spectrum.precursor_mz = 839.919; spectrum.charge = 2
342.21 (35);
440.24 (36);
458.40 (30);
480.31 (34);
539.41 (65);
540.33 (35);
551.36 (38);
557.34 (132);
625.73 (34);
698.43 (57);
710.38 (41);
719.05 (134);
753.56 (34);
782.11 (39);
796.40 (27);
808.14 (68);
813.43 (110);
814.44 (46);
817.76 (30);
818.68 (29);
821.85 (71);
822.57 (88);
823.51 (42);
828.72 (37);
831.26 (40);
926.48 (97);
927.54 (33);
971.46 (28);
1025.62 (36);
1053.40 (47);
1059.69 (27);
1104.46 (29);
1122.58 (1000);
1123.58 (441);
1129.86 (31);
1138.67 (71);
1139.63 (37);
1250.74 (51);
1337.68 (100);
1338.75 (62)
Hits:
* LEVSQPVLDFADM[Oxidation]AK: 0.99
PTMs: oxidation on M13
Theoretical neutral mass: 1677.8284 Da
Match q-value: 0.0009
Marked peaks: 342.21 = b3, 480.31 = y4, 539.41 = b5-H2O, 551.36 = y5, 557.34 = b5, 698.43 = y6, 719.05 = y13 2+, 753.56 = b7, 796.40 = y7-NH3, 813.43 = y7, 814.44 = y7 13C, 926.48 = y8, 927.54 = y8 13C, 1025.62 = y9, 1122.58 = y10, 1123.58 = y10 13C, 1250.74 = y11, 1337.68 = y12, 1338.75 = y12 13C

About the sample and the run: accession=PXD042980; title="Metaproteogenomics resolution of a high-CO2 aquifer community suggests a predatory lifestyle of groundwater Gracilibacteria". Sample details: organism: groundwater microbial community; material: filtered groundwater biomass; setting: high-CO2 cold-water geyser groundwater; extract: SDS protein extract, in-gel tryptic digest. Proteins were cut into peptides with trypsin. Recorded with CID fragmentation (instrument: LTQ Orbitrap Elite). MS2 resolution: low (0.5 m/z tolerance).